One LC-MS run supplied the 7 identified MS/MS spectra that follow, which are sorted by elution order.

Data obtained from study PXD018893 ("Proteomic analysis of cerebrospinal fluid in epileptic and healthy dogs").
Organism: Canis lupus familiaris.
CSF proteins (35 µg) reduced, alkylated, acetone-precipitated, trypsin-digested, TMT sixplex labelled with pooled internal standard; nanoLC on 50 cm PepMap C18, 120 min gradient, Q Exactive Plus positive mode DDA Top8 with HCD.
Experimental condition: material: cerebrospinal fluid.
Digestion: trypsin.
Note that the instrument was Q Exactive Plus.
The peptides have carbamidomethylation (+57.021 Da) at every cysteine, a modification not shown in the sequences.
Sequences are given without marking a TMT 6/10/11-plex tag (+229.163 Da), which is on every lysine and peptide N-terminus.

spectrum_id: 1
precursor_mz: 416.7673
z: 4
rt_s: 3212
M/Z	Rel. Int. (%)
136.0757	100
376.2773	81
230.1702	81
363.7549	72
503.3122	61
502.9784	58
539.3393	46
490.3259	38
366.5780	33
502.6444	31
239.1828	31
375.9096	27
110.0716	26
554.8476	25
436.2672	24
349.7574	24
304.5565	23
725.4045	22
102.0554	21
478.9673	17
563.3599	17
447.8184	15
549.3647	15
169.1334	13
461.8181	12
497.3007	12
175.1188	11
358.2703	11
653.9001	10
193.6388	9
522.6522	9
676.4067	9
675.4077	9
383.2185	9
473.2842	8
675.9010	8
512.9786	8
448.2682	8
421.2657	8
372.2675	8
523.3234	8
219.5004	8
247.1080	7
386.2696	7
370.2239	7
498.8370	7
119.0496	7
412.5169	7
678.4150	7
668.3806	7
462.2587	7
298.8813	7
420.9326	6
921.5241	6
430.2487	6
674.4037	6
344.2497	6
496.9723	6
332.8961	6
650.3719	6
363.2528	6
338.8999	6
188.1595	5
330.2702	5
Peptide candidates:
1) RKPVGEYK (confidence 0.99)
Mods: only the fixed ones
Calculated mass: 1663.0390 Da
Intensity explained: 50%
Measured neutral mass: 1663.040 Da
Order not shown by the fragments: P3-V4
Annotated peaks: y1 (376.2773); y2 (539.3393); y3 (668.3806); y4 (725.4045); y6 (921.5241); b1 (386.2696); b1^2 (193.6388); b2^2 (372.2675); b5^2 (498.8370); b5^3 (332.8961); b6^2 (563.3599); b6^3 (375.9096); y3-H2O (650.3719); b2-NH3^2 (363.7549); b4-NH3^2 (461.8181); b5-NH3^2 (490.3259); b6-NH3^2 (554.8476); imm E (102.0554); imm Y (136.0757); tag ion (230.1702)

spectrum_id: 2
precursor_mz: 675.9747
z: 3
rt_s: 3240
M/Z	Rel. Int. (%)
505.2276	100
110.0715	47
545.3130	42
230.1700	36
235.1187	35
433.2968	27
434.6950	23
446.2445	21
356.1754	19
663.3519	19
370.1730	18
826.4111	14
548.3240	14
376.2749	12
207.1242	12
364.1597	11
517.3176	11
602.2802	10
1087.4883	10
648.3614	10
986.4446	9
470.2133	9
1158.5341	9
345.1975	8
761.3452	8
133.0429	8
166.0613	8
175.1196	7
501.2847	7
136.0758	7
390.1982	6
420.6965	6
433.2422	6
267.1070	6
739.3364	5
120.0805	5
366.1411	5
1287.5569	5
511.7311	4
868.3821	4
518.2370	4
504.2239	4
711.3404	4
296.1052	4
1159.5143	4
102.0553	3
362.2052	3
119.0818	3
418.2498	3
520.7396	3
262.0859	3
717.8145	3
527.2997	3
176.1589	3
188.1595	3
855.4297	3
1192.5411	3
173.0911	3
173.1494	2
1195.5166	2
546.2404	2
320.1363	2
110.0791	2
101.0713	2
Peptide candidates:
1) CDPHEATCYDDGK (confidence 0.99)
Mods: only the fixed ones
Calculated mass: 2024.8974 Da
Intensity explained: 70%
Measured neutral mass: 2024.902 Da
Order not shown by the fragments: none
Annotated peaks: y1 (376.2749); y2 (433.2968); y3 (548.3240); y4 (663.3519); y5 (826.4111); y6 (986.4446); y7 (1087.4883); y8 (1158.5341); y11^2 (761.3452); y12^3 (546.2404); b1 (390.1982); b2 (505.2276); b3 (602.2802); b4 (739.3364); b4^2 (370.1730); b5 (868.3821); b5^2 (434.6950); b6^2 (470.2133); b7^2 (520.7396); b7-H2O^2 (511.7311); a1 (362.2052); a4 (711.3404); internal AT (173.0911); internal PH-CO (207.1242); internal PH (235.1187); internal TC (262.0859); internal HE (267.1070); internal PHE (364.1597); imm E (102.0553); imm H (110.0715); imm C(cam) (133.0429); imm Y (136.0758); tag ion (230.1700)

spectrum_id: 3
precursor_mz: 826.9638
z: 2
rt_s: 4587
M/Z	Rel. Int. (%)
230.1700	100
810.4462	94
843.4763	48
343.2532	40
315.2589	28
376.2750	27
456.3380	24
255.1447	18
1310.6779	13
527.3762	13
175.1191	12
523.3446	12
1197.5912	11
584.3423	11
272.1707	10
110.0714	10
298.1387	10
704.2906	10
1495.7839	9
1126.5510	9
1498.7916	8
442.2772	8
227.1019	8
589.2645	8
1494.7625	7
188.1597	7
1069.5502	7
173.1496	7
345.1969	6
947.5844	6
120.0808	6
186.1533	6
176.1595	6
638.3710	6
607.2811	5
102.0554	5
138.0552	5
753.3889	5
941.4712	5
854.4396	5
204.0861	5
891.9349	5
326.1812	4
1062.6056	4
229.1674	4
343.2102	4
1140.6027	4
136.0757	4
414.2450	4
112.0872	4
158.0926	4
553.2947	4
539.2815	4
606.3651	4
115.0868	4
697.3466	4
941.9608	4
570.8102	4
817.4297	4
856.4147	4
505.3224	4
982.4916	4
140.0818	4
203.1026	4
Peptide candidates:
1) ILAGSGDPEAVAAPR (confidence 0.99)
Mods: only the fixed ones
Calculated mass: 1651.9096 Da
Intensity explained: 66%
Measured neutral mass: 1651.913 Da
Order not shown by the fragments: G4-S5, G6-D7, P8-E9
Annotated peaks: y1 (175.1191); y2 (272.1707); y3 (343.2102); y4 (414.2450); y6 (584.3423); y8 (810.4462); y10 (982.4916); y12 (1126.5510); y13 (1197.5912); y14 (1310.6779); b1 (343.2532); b2 (456.3380); b3 (527.3762); b7 (843.4763); b10 (1140.6027); y1-NH3 (158.0926); y2-NH3 (255.1447); y3-NH3 (326.1812); a1 (315.2589); internal PE (227.1019); internal PEA (298.1387); internal PEAVAA (539.2815); imm E (102.0554); imm R-NH3 (112.0872); tag ion (230.1700)

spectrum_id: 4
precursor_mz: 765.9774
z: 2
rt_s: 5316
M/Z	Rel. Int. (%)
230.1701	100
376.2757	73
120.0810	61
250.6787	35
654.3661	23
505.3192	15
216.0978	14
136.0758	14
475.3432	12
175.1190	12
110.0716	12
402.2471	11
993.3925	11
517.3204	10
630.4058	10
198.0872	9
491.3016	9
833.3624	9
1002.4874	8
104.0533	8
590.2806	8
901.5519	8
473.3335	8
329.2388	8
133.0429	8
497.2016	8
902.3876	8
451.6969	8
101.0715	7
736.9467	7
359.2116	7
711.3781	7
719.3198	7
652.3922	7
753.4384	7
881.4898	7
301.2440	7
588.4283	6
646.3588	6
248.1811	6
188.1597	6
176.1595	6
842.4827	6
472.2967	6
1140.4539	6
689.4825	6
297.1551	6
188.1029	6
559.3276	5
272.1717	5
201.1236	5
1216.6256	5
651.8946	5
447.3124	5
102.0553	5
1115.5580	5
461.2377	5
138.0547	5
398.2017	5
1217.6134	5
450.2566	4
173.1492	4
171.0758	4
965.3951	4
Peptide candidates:
1) VSTLPDVTLK (confidence 0.95)
Mods: only the fixed ones
Calculated mass: 1529.9434 Da
Intensity explained: 31%
Measured neutral mass: 1529.940 Da
Order not shown by the fragments: S2-T3, P5-D6, V7-L9
Annotated peaks: y1 (376.2757); y4 (689.4825); y6 (901.5519); b1 (329.2388); b3 (517.3204); b4 (630.4058); b6 (842.4827); a1 (301.2440); tag ion (230.1701)

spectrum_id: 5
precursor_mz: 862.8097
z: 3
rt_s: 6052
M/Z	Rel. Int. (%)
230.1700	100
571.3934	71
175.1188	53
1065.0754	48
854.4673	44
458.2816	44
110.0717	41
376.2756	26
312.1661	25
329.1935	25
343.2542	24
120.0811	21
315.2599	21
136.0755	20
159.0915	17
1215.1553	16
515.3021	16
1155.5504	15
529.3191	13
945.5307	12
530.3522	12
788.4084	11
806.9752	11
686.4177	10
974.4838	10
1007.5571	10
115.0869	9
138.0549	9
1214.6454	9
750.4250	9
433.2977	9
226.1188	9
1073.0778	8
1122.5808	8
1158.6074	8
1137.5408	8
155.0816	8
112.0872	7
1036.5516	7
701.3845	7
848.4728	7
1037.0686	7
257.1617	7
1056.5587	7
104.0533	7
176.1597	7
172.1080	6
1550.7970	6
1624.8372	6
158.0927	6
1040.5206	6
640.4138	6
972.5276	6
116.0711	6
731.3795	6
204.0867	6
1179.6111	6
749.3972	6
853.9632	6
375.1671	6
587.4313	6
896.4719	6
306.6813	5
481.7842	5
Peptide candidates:
1) IDGPPPRPQLQALWSGAMIPGR (confidence 0.99)
Mods: only the fixed ones
Calculated mass: 2585.4103 Da
Intensity explained: 52%
Measured neutral mass: 2585.407 Da
Order not shown by the fragments: P4-R7, P8-Q11, S15-A17, P20-G21
Annotated peaks: y1 (175.1188); y3 (329.1935); y8 (788.4084); y9 (974.4838); y11 (1158.6074); y20^2 (1065.0754); y21^2 (1122.5808); b1 (343.2542); b2 (458.2816); b3 (515.3021); b7^2 (481.7842); b12^2 (750.4250); b13^2 (806.9752); b17^2 (1007.5571); b18^2 (1073.0778); y1-NH3 (158.0927); y3-NH3 (312.1661); y20-NH3^2 (1056.5587); b7-NH3 (945.5307); a1 (315.2599); internal GP (155.0816); internal PQ (226.1188); imm M (104.0533); imm R-NH3 (112.0872); imm W (159.0915); tag ion (230.1700)

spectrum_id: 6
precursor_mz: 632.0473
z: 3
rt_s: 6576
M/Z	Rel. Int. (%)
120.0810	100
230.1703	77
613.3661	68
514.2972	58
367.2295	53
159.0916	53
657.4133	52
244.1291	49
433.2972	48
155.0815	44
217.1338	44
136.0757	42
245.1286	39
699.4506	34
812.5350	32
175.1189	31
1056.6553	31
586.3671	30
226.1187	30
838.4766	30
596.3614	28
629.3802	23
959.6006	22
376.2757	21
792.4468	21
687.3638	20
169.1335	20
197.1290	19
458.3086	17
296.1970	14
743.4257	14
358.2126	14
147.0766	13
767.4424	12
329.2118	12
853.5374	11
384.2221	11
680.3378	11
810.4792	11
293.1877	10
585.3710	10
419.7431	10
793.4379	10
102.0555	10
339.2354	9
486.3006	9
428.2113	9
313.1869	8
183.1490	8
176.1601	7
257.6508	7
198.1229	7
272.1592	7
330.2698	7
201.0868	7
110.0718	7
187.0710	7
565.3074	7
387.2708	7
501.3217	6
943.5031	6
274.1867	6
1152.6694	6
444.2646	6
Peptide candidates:
1) HFVPGAPFLLQALVR (confidence 0.99)
Mods: only the fixed ones
Calculated mass: 1893.1192 Da
Intensity explained: 62%
Measured neutral mass: 1893.120 Da
Order not shown by the fragments: P4-G5
Annotated peaks: y1 (175.1189); y2 (274.1867); y3 (387.2708); y4 (458.3086); y5 (586.3671); y6 (699.4506); y7 (812.5350); y8 (959.6006); y9 (1056.6553); b1 (367.2295); b2 (514.2972); b2^2 (257.6508); b3 (613.3661); b5 (767.4424); b5^2 (384.2221); b6 (838.4766); b6^2 (419.7431); a1 (339.2354); a2 (486.3006); a3 (585.3710); a6 (810.4792); internal PG (155.0815); internal VP-CO (169.1335); internal VP (197.1290); internal PF-CO (217.1338); internal PGA (226.1187); internal PF (245.1286); internal LQA (313.1869); internal PFL (358.2126); imm H (110.0718); imm F (120.0810); tag ion (230.1703)
Looks chimeric with: SIAQYWLGCSAPSPQ [z=3] - y1 (147.0766); y2 (244.1291); y4 (428.2113); b3 (501.3217); b4 (629.3802); b5 (792.4468)

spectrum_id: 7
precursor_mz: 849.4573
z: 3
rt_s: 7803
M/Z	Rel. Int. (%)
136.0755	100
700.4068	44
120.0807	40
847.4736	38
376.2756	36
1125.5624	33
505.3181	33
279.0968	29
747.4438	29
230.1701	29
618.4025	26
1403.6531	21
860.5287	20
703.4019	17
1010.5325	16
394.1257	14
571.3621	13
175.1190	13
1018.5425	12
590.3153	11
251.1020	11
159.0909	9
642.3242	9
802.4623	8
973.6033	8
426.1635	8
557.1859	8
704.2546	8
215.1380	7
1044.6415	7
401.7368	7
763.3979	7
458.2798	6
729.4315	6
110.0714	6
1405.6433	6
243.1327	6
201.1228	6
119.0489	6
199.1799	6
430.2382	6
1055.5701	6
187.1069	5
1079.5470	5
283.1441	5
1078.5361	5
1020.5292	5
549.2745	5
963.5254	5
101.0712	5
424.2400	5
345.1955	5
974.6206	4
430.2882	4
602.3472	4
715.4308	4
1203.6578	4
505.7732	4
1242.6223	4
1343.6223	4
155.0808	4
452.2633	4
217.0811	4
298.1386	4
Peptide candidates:
1) DILEFYDYDVALIELEK (confidence 0.99)
Mods: only the fixed ones
Calculated mass: 2545.3609 Da
Intensity explained: 72%
Measured neutral mass: 2545.350 Da
Order not shown by the fragments: Y8-D9
Annotated peaks: y1 (376.2756); y2 (505.3181); y3 (618.4025); y4 (747.4438); y5 (860.5287); y6 (973.6033); y7 (1044.6415); b1 (345.1955); b2 (458.2798); b3 (571.3621); b4 (700.4068); b5 (847.4736); b6 (1010.5325); b7 (1125.5624); b9 (1403.6531); y4-H2O (729.4315); a2 (430.2882); internal LE-CO (215.1380); internal LE (243.1327); internal YD-CO (251.1020); internal YD (279.0968); internal DYD (394.1257); internal FYD (426.1635); internal YDYD (557.1859); imm F (120.0807); imm Y (136.0755); tag ion (230.1701)
Looks chimeric with: LSCLVTDLATYDSLTISWTR [z=3] - y1 (175.1190); y4 (549.2745); b3 (590.3153); b4 (703.4019); b5 (802.4623); y8 (963.5254); b7 (1018.5425)